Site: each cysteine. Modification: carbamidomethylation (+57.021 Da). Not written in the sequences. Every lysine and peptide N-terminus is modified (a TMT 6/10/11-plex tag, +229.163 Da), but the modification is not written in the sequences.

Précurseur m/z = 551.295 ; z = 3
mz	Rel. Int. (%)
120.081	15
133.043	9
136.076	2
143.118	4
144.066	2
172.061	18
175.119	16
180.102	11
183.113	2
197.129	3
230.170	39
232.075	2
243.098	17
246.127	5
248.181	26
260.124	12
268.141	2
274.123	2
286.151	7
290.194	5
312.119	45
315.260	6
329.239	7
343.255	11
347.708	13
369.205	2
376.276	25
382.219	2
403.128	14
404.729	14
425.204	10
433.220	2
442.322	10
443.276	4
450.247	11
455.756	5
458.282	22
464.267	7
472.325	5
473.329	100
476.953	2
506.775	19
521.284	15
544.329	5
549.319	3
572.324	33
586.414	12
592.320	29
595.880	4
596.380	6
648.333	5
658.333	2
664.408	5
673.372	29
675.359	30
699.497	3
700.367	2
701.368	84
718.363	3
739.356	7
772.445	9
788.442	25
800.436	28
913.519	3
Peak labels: y1 175.119, y3 450.247, y4 521.284, y5 592.320, y6 739.356, b1 343.255, b2 458.282, b3 572.324, b4 701.368, b5 800.436, b6 913.519, y2-NH3 286.151, y3-NH3 433.220, y6-CH4SO 675.359, y7-CH4SO 788.442, a1 315.260, a3 544.329, a4 673.372, a5 772.445, immonium F 120.081, intact tag 230.170
Best match: IDNEVLM[Oxidation]AAFQR (prob. 0.99)
Mods: oxidation on M7
Chemical formula: C69[13C]4H119N18[15N]O22S
Monoisotopic mass: 1650.8602 Da
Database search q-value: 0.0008
Measured neutral mass: 1650.863 Da
Residues the ladder does not order: F10-Q11

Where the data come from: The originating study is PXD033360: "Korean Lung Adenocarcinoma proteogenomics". The specimen is from Homo sapiens. The sample: material: lung tissue; clinical group: never-smoker lung adenocarcinoma without EGFR or ALK alteration; extract: tryptic peptides, high-pH reversed-phase fraction, global proteome; fraction: 7. Digestion protease: trypsin. MS2 spectra: HCD, acquired on Q Exactive.